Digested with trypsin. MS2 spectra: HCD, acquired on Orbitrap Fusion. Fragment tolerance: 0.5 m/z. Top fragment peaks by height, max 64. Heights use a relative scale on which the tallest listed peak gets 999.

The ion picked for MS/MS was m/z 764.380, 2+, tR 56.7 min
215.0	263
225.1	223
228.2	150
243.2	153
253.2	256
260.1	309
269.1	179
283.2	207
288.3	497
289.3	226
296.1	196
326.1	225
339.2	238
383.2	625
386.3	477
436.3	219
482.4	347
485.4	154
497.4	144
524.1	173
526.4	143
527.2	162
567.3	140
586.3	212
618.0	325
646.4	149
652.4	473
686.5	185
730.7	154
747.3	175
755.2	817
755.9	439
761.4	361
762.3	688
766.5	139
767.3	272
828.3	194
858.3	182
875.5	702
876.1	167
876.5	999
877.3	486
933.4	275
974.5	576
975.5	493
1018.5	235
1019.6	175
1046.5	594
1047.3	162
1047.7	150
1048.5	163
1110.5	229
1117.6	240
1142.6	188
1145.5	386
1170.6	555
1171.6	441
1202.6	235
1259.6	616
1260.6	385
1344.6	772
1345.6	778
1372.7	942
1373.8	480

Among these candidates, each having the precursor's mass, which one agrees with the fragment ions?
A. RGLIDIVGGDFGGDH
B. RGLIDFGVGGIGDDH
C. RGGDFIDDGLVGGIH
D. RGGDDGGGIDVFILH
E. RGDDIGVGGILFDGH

C fits best.

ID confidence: secure
Explained peaks: y2 269.1, y3 326.1, y4 383.2, y5 482.4, y7 652.4, y8 767.3, y11 1142.6, y14++ 686.5, b4 386.3, b6 646.4, b7 761.4, b8 876.5, b9 933.4, b10 1046.5, b11 1145.5, b12 1202.6, b13 1259.6, b14 1372.7, b3-H2O 253.2, b8-H2O 858.3, a3 243.2, a10 1018.5, a11 1117.6, parent-H2O++ 755.2, b8 13C 877.3, b10 13C 1047.3, b13 13C 1260.6, b14 13C 1373.8